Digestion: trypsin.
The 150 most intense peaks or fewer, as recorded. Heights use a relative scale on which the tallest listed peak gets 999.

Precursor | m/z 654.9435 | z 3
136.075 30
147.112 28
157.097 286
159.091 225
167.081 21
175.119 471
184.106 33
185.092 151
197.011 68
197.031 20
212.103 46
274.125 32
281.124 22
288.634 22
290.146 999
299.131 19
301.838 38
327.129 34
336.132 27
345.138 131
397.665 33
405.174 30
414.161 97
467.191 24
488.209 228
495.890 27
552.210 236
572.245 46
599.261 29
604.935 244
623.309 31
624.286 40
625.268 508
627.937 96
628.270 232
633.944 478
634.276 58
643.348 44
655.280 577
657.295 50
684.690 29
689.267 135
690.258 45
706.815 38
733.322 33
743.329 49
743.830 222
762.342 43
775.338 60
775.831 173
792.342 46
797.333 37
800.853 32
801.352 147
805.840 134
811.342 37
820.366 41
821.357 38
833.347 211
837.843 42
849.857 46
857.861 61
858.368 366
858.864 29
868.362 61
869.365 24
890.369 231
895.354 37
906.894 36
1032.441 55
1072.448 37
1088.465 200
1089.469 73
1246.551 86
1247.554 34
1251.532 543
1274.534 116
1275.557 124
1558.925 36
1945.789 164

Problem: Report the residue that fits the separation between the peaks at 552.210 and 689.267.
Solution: Here the gap is 137.057, a match for histidine (H) with its residue mass of 137.059.

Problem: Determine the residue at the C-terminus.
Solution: R, arginine.

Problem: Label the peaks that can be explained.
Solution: {"136.08": "imm Y", "157.10": "a2", "159.09": "imm W", "167.08": "b2-18", "175.12": "y1", "185.09": "b2", "281.12": "b3-18", "290.15": "y2", "299.13": "b3", "327.13": "internal PND", "336.13": "y5-18^2+", "345.14": "y5^2+", "405.17": "y3", "414.16": "b4", "488.21": "y4-64", "552.21": "y4", "572.25": "y9^2+", "625.27": "y5-64", "657.30": "b6", "689.27": "y5", "733.32": "internal PNDSRY", "743.33": "y12-64^2+", "775.34": "y12^2+", "820.37": "b7", "1088.47": "b10", "1089.47": "b10 isotope", "1274.53": "b11"}

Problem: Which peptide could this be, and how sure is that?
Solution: SPNDSRYPNGWHM[Oxidation]DDR 99%

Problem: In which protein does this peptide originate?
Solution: Uncharacterized protein (SMACR_07629, A0A8S8ZY39), residues 12 to 27.

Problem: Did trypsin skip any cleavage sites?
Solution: Uncut after R6; total 1.

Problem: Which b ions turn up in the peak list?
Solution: b2, b3, b4, b6, b7, b10 and b11.

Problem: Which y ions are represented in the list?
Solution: y1, y2, y3, y4, y5, y9 and y12.